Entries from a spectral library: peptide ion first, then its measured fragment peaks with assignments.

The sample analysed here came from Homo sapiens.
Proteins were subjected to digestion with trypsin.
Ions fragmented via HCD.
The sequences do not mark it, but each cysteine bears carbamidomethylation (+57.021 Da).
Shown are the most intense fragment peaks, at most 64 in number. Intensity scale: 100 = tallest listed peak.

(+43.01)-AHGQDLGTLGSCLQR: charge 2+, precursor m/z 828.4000
1404.691 <100> y13
991.501 <97> y9
252.110 <90> b2
209.103 <73>
1104.580 <69> y10
720.347 <61> y6
129.103 <57>
175.119 <50> y1
833.431 <48> y7
1219.611 <46> y11
195.087 <40> int(HG)
771.884 <35> y14²⁺+i
309.131 <30> b3
552.217 <29> b5
771.382 <28> y14²⁺
181.108 <26>
1387.660 <24> y13-NH3
1406.718 <22>
789.377 <14>
266.125 <14>
438.175 <14> int(HGQD)
234.122 <12>
1347.684 <11>
166.061 <11>
147.076 <11>
1088.588 <11>
535.192 <11> b5-NH3
224.114 <10> a2
934.476 <10> y8
286.150 <10> y2-NH3
235.083 <9>
192.076 <8>
326.158 <8>
509.214 <8>
305.138 <8>
258.110 <8>
437.190 <8> b4
819.878 <8>
1160.485 <8>
780.385 <8>
217.081 <8>
762.372 <8> y14-H2O²⁺
157.098 <7>
547.437 <7>
474.182 <7>
416.220 <6>
207.086 <6>
248.071 <6> int(SC)
371.194 <6>
117.733 <6>
115.006 <5>
Chance of being right: 0.99

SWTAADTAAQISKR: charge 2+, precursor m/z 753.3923
1051.521 <100>
274.120 <89> b2
989.542 <87> y9
874.517 <82> y8
702.433 <70> y6
1060.583 <62> y10
390.247 <57> y3
1232.662 <55> y12
663.332 <55>
592.295 <53>
833.439 <53>
773.467 <51> y7
1131.619 <47> y11
175.120 <46> y1
428.195 <43> b4-H2O
246.125 <38> a2
980.477 <35>
631.392 <35> y5
456.247 <34>
987.511 <30>
187.088 <26>
503.333 <26> y4
357.155 <21> b3-H2O
375.170 <16> b3
234.146 <15>
499.230 <14> b5-H2O
130.066 <13>
428.251 <13>
916.480 <10>
503.263 <10>
147.114 <10>
617.334 <9>
733.325 <9> b7
464.254 <9>
129.103 <9>
707.998 <8>
258.111 <8> int(AAD)
225.161 <8>
456.182 <8>
320.962 <7>
132.082 <6>
159.763 <5>
111.622 <5>
120.310 <4>
131.102 <4>
114.520 <4>
Chance of being right: 0.99